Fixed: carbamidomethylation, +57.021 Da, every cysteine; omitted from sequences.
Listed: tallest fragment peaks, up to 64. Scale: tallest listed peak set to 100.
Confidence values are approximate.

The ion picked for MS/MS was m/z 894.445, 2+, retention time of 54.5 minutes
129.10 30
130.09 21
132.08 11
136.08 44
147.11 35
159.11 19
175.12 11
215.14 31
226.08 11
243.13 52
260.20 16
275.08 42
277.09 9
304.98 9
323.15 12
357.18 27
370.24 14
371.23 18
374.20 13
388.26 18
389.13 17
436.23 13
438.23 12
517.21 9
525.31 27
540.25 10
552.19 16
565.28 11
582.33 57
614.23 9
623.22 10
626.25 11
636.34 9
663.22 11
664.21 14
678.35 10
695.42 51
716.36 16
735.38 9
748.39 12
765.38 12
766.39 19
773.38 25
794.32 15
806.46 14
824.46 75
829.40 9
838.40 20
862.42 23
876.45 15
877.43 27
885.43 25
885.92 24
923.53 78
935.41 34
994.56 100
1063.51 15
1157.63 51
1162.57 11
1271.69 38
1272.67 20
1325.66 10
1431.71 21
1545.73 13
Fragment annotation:
y1: 147.11
y2: 260.20
y3: 388.26
y4: 525.31
y5: 582.33
y6: 695.42
y7: 824.46
y8: 923.53
y9: 994.56
y10: 1157.63
y11: 1271.69
y11^2: 636.34
y12: 1431.71
y12^2: 716.36
y13: 1545.73
y13^2: 773.38
b2: 243.13
b3: 357.18
b4: 517.21
b6: 794.32
y1-H2O: 129.10
y1-NH3: 130.09
y3-H2O: 370.24
y3-NH3: 371.23
y7-H2O: 806.46
y14-NH3^2: 829.40
b5-NH3: 614.23
a2: 215.14
prec-H2O^2: 885.43
prec-NH3^2: 885.92
internal NC: 275.08
internal GHQ: 323.15
internal NCN: 389.13
internal LGHQ: 436.23
internal NCNY: 552.19
imm. Y: 136.08
Assignment: IENCNYAVELGHQLK
Posterior probability: 99%
Modifications: only the fixed ones | Calculated mass: 1786.8672 Da | Share of listed intensity explained: 73% | Bonds covered: 13 of 14 | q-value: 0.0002 | Measured neutral mass: 1786.875 Da | Order taken from the database: I1-E2

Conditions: The protein sample was treated with trypsin for digestion. Recorded with HCD fragmentation (instrument: Q Exactive HF-X).